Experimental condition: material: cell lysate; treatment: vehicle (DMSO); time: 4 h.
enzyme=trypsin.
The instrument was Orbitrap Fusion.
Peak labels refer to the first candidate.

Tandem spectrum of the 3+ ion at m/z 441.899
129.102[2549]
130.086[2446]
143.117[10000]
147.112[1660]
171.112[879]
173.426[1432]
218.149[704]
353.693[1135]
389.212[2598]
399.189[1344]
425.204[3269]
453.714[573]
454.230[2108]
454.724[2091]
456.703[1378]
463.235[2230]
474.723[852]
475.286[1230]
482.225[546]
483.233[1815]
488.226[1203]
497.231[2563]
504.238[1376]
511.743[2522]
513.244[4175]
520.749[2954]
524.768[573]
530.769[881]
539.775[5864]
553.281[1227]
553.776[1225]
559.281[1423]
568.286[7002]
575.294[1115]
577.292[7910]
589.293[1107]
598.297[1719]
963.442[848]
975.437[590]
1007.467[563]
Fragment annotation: 147.112 = y1 +K; 218.149 = y2 +A; 475.286 = y5 +GSI; 463.235 = y9++; 520.749 = y10++ +D; 577.292 = y11++ +I; 171.112 = b2 +GI; 129.102 = y1-H2O; 130.086 = y1-NH3; 454.230 = y9-H2O++; 454.724 = y9-NH3++; 511.743 = y10-H2O++; 568.286 = y11-H2O++; 975.437 = b10-H2O; 143.117 = a2
Proposed sequence: GIIDAILDGSIAK + a calcium ion in place of two protons (+37.947 Da) (site open)
Probability correct: 90%
Neutral mass: 1322.675 Da